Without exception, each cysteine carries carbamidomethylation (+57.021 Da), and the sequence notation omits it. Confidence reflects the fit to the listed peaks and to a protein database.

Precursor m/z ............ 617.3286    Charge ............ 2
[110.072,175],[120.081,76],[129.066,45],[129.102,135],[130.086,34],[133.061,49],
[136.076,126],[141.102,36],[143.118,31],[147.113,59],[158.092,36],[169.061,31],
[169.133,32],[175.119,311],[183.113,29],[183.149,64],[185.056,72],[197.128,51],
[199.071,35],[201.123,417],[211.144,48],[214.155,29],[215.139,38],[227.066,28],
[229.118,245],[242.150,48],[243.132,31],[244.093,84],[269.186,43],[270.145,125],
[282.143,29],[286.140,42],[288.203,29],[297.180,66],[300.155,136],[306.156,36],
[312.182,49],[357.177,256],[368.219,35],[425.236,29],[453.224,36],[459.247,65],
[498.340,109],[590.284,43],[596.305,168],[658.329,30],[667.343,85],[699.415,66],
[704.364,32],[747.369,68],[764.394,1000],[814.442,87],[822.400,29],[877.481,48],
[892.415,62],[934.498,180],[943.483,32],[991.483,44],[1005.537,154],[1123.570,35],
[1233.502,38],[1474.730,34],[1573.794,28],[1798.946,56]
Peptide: DLAGLPAHFHR (0.99)
Chemical formula: C56H84N18O14; Error: +1.0 ppm; Backbone bonds with an ion: 8 of 10; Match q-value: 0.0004; Precursor neutral mass: 1232.643 Da; Order not shown by the fragments: D1-L2, F9-H10
Ions assigned:
110.072: H immonium
120.081: F immonium
129.066: internal AG
158.092: y1-NH3
175.119: y1
183.149: internal LP-CO
201.123: a2
211.144: internal LP
229.118: b2
242.150: internal LAG
282.143: b3-H2O
300.155: b3
306.156: internal PAH
357.177: b4
453.224: internal PAHF
459.247: y3
590.284: internal PAHFH
596.305: y4
667.343: y5
747.369: y6-NH3
764.394: y6
877.481: y7
934.498: y8
1005.537: y9

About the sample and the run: The study's record names Spodoptera frugiperda and Trichoplusia ni. Sample conditions: strain: Sf21; material: cells; extract: tryptic peptides, high pH reversed-phase prefractionated; method: MaxQuant Andromeda peak list, HCD FTMS. Digestion of the proteins employed trypsin. Charge deconvolution was applied to those fragments whose charge was readable.